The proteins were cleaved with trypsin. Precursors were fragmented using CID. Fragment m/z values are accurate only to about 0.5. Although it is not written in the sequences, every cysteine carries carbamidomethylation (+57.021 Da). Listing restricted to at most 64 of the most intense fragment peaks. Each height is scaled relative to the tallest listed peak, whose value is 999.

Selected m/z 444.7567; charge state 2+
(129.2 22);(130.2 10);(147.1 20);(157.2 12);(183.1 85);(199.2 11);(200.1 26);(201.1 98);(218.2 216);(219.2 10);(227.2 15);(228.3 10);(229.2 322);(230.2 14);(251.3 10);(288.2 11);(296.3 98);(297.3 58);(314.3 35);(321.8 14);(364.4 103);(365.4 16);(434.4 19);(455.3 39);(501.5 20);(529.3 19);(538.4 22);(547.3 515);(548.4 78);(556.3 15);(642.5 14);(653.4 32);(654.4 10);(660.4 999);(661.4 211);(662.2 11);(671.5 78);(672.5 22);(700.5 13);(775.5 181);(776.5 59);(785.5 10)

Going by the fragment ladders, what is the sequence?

The precursor has m/z 444.7567 and charge 2+, which gives a neutral mass of 887.499 Da.

y series, read from the C-terminus, beginning at water plus a proton (19.018):
y1 147.1: +128.1 = K/Q
y2 218.2: +71.1 = A
y(n) 547.3: +329.1 = a gap, not read here
y(n) 660.4: +113.1 = L/I
y(n) 775.5: +115.1 = D
What remains between the final y ion and the whole peptide (MH+)? 113.0 = L/I

Starting from a proton (1.007), the b series reads from the N-terminus:
b2 229.2: +228.2 = possibly D + L/I, or E + V, or M + P, or N + N
b4 455.3: +226.1 = possibly E + P, or L/I + L/I
b6 671.5: +216.2 = possibly D + T, or E + S
Last b ion to MH+ minus water: 199.0 = possibly A + K/Q

Between the cleavages of b 455.3 and y 547.3, by the precursor mass: 113.1 = L/I

These singly charged ions give only part of the sequence: LDLL{216.2}A(K/Q). L = Leu or Ile.

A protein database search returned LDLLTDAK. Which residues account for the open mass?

TD accounts for the 216.2 gap (calc. 216.075).
Its calculated mass is 887.496 Da, and the precursor gives 887.499.

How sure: 0.99
Explained peaks: 129.2 -> y1-H2O, 147.1 -> y1, 200.1 -> y2-H2O, 201.1 -> a2 or y2-NH3, 218.2 -> y2, 229.2 -> b2, 314.3 -> a3, 455.3 -> b4, 538.4 -> b5-H2O, 547.3 -> y5, 548.4 -> y5+i, 653.4 -> b6-H2O, 654.4 -> b6-H2O+i, 660.4 -> y6, 661.4 -> y6+i, 671.5 -> b6, 672.5 -> b6+i, 775.5 -> y7, 776.5 -> y7+i